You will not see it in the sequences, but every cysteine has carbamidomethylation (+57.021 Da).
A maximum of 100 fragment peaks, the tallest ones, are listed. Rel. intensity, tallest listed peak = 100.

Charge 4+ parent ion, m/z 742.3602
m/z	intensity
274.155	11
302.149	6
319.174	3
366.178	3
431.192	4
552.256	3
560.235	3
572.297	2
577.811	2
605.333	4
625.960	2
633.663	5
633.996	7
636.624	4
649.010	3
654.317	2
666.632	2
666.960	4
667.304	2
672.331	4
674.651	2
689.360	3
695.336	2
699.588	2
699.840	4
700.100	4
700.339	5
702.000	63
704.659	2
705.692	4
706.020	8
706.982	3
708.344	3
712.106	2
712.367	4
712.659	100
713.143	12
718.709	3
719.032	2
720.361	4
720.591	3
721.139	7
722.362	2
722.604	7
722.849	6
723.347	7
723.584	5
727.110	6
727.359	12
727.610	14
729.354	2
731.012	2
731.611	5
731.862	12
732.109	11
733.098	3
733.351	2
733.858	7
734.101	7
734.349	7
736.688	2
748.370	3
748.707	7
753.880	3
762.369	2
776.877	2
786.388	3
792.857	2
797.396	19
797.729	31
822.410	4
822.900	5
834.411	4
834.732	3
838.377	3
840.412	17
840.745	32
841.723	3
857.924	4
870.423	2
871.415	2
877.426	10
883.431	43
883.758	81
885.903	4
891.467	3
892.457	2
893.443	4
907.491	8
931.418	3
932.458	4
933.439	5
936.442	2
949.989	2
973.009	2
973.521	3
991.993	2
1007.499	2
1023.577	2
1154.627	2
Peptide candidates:
1. K(+43.01)FEEFQTDLAAHEERVNEVSQFAAK: more likely than not, 80%
2. (+43.01)-KFEEFQTDLAAHEERVNEVSQFAAK: less likely, 10%
Protein: Spectrin alpha chain, non-erythrocytic 1 (Sptan1, P16546)
Location: 190-214
Observed mass: 2965.412 Da
Ion assignments under the best match: 883.758 = y23^3+i, 883.431 = y23^3, 840.745 = y22^3+i, 797.729 = y21^3+i, 797.396 = y21^3, 840.412 = y22^3, 706.020 = y19^3+i, 633.996 = y17^3+i, 748.707 = y20^3+i, 302.149 = b2-17, 633.663 = y17^3, 705.692 = y19^3, 699.840 = y24^4+i, 857.924 = y15^2, 822.410 = y14^2, 932.458 = y24^3, 431.192 = b3-17, 893.443 = y16^2, 748.370 = y20^3, 689.360 = y12^2, 560.235 = b4-17, 319.174 = b2, 753.880 = y13^2, 1007.499 = y18^2, 572.297 = y15^3, 949.989 = y17^2, 699.588 = y24^4

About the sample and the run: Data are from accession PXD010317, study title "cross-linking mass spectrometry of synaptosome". The sample under study is from Mus musculus. Protein digestion was performed with trypsin. Mass spectrometer LTQ Orbitrap Elite, fragmentation CID.